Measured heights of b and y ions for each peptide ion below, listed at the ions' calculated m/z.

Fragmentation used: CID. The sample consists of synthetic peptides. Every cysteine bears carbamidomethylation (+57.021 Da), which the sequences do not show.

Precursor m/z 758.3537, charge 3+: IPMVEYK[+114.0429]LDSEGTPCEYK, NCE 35
310.176 15 y2
342.185 9 b3
348.655 6 y5++
399.179 4 y6++
427.689 2 y7++
439.219 7 y3
441.253 17 b4
488.252 7 b7++
535.727 6 y9++
544.794 6 b8++
570.296 35 b5
593.240 9 y10++
599.249 7 y4
602.308 33 b9++
645.824 11 b10++
649.782 15 y11++
696.302 100 y5
710.345 37 b11++
733.359 31 b6
738.856 19 b12++
770.851 2 y12++
789.379 17 b13++
797.350 20 y6
852.383 20 y13++
854.371 80 y7
916.904 35 y14++
917.921 7 b15++
966.438 37 y15++
975.497 13 b7
982.442 15 b16++
983.414 28 y8
1031.958 63 y16++
1063.974 9 b17++
1070.446 39 y9
1080.485 43 y17++
1088.581 7 b8
1185.473 11 y10
1203.608 9 b9
1298.557 6 y11

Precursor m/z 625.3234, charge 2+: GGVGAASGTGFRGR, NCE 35
214.119 9 b3
232.140 39 y2
271.140 16 b4
342.177 30 b5
375.704 18 y7++
388.242 9 y3
413.214 16 b6
419.220 39 y8++
454.738 50 y9++
490.257 32 y10++
500.246 14 b7
509.757 11 b12++
518.768 70 y11++
535.310 9 y4
538.268 7 b13++
557.268 9 b8
568.302 100 y12++
592.331 36 y5
596.813 30 y13++
658.315 5 b9
693.379 14 y6
715.337 11 b10
750.401 43 y7
837.433 41 y8
862.405 2 b11
908.470 34 y9
979.507 7 y10
1018.506 34 b12
1036.528 11 y11
1075.528 39 b13

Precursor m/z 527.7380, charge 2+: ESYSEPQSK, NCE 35
217.082 4 b2
234.145 5 y2
362.203 8 y3
380.145 2 b3
419.701 9 y7++
459.256 100 y4
463.217 1 y8++
467.177 1 b4
588.299 19 y5
596.220 3 b5
675.331 17 y6
838.394 5 y7

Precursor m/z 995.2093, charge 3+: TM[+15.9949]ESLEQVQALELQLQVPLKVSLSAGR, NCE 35
378.133 4 b3
390.210 2 y4
465.165 3 b4
503.294 1 y5
514.317 6 y10++
563.851 2 y11++
578.249 5 b5
590.326 3 y6
627.880 2 y12++
684.422 7 y13++
689.394 9 y7
707.292 5 b6
748.451 5 y14++
804.993 13 y15++
817.489 6 y8
835.350 7 b7
869.515 22 y16++
926.057 26 y17++
930.573 3 y9
934.419 15 b8
961.575 21 y18++
1025.605 71 y19++
1027.626 19 y10
1062.477 4 b9
1075.139 54 y20++
1126.694 6 y11
1133.514 6 b10
1139.168 69 y21++
1148.117 3 b20++
1197.651 2 b21++
1203.689 100 y22++
1241.167 2 b22++
1246.598 9 b11
1254.753 5 y12
1260.231 37 y23++
1297.709 2 b23++
1303.747 53 y24++
1368.269 94 y25++
1375.641 5 b12
1376.744 3 b25++
1405.254 2 b26++
1488.725 1 b13
1495.896 1 y14
1616.784 2 b14
1857.926 1 b16
1956.995 2 b17

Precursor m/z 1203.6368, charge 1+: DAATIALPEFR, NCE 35
543.277 1 b6
548.283 5 y4
661.367 2 y5
732.404 2 y6
845.488 2 y7
946.536 2 y8
1017.573 3 y9
1088.610 100 y10